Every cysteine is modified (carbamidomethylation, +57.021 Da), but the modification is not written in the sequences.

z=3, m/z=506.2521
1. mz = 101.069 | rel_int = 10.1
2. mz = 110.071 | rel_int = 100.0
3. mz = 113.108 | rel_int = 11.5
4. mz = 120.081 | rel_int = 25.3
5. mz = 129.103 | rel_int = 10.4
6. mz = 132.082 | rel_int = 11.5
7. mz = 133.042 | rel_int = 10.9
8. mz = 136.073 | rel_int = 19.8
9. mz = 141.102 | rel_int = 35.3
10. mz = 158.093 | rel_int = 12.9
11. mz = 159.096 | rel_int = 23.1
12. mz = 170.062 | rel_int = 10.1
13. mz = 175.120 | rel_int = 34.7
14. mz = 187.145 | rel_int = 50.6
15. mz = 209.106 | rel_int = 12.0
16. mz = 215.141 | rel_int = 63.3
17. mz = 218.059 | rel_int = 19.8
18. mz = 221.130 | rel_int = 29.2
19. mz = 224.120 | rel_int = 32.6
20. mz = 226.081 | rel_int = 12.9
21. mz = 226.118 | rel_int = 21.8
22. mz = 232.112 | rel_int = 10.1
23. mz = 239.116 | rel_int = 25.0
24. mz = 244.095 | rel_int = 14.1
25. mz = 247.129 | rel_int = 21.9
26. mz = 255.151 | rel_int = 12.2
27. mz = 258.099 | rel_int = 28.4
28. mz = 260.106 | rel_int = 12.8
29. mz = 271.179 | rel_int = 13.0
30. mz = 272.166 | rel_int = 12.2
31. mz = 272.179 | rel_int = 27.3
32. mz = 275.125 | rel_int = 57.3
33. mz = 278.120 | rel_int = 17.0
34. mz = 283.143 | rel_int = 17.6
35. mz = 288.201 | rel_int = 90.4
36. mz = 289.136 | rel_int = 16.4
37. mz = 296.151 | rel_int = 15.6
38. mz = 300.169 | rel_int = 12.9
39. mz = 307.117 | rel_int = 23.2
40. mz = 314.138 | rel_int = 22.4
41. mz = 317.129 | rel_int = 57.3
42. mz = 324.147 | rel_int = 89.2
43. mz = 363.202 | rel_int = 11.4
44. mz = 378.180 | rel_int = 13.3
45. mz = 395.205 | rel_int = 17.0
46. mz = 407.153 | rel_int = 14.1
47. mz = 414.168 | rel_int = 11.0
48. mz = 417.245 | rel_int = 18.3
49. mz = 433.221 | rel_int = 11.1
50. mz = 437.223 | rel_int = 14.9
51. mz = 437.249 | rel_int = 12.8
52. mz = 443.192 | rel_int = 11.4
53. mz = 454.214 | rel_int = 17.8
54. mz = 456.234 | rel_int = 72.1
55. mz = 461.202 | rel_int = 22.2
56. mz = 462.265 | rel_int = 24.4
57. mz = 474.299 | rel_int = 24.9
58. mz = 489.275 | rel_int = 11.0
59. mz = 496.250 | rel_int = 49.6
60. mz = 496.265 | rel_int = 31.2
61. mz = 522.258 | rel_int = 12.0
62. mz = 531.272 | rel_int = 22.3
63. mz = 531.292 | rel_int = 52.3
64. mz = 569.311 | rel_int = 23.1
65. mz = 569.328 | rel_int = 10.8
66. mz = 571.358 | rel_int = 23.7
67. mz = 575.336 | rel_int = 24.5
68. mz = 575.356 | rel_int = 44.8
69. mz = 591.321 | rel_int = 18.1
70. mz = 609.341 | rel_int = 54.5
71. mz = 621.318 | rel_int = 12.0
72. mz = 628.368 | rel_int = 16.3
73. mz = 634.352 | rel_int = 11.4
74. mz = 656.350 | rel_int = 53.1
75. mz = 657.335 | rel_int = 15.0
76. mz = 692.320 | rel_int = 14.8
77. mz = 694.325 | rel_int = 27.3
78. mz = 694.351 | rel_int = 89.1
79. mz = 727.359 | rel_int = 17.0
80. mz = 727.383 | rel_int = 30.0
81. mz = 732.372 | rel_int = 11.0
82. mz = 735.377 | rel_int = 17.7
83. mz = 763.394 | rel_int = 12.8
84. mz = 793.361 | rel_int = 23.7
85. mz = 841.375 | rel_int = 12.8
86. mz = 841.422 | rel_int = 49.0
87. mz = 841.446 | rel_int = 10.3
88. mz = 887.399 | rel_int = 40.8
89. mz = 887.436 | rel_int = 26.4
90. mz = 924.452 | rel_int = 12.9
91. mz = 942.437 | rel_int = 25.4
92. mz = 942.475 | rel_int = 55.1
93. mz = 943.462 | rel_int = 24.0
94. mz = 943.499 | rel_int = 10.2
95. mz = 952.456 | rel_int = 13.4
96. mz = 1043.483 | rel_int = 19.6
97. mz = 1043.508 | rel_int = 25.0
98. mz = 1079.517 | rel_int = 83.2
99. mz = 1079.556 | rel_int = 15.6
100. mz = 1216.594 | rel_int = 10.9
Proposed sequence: TLVCGVCASLGSHR, probability 95%
Modifications: only the fixed ones
Monoisotopic mass: 1515.7286 Da
Error: +3.9 ppm
Intensity explained: 20%
Bonds covered: 8 of 13
Measured neutral mass: 1515.734 Da
Identified fragments:
ion	m/z
H immonium	110.071
C(cam) immonium	133.042
y1-NH3	158.093
y1	175.120
a2	187.145
b2	215.141
y4	456.234
y10^2+	522.258
y5	569.311
y6	656.350
y7	727.383
y8	887.399
y10	1043.508

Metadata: Organism(s): Mus musculus. The study asks whether trimethylamine N-oxide (TMAO), elevated when brown adipose tissue fails in heart failure, impairs cardiac mitochondria. Cardiac mitochondrial fractions from wild-type mice infused with TMAO or PBS were separated by SDS-PAGE; each lane was cut into 7 gel sections and each section digested and injected in duplicate. Sample details: run type: fraction series; material: cardiac mitochondria; extract: SDS-PAGE in-gel tryptic digest. Proteins were cut into peptides with trypsin. Acquired on TripleTOF 5600.